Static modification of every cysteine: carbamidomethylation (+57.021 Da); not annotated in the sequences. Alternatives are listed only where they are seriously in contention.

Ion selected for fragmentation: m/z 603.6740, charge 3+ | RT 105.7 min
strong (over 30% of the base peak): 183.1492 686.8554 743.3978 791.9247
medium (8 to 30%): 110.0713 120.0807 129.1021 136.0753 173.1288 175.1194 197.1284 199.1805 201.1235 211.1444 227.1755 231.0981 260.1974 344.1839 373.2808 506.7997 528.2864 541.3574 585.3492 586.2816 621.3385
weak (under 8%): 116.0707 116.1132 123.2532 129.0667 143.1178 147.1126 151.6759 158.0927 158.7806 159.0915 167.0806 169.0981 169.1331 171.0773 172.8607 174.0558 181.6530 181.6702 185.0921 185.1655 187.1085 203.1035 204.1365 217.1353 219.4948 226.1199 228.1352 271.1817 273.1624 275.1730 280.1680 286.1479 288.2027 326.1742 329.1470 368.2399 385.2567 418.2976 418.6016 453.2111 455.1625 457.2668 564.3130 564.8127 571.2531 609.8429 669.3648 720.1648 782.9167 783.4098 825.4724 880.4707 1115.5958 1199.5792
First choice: ILPIMNDVASVDRPIR, 99%
Modified residues: none
Mass error: +1.3 ppm
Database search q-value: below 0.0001
Protein match: Sensor histidine kinase PdtaS (pdtaS, P9WGL5)
Residues: 366-381
Organism: Mycobacterium tuberculosis
Order taken from the database: A9-D12
Explained peaks:
m/z 175.1194: y1
m/z 288.2027: y2
m/z 385.2567: y3
m/z 541.3574: y4
m/z 271.1817: y4++
m/z 457.2668: y8++
m/z 506.7997: y9++
m/z 564.3130: y10++
m/z 621.3385: y11++
m/z 686.8554: y12++
m/z 743.3978: y13++
m/z 791.9247: y14++
m/z 528.2864: y14+++
m/z 227.1755: b2
m/z 158.0927: y1-NH3
m/z 782.9167: y14-H2O++
m/z 783.4098: y14-NH3++
m/z 199.1805: a2
m/z 169.0981: internal SV-H2O
m/z 183.1492: internal LP-CO
m/z 187.1085: internal SV
m/z 211.1444: internal LP
m/z 329.1470: internal NDV
m/z 571.2531: internal PIMND

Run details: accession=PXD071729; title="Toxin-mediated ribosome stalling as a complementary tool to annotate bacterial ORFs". The sample was obtained from Mycobacterium tuberculosis H37Rv. The protease here was trypsin. Source instrument: Orbitrap Eclipse.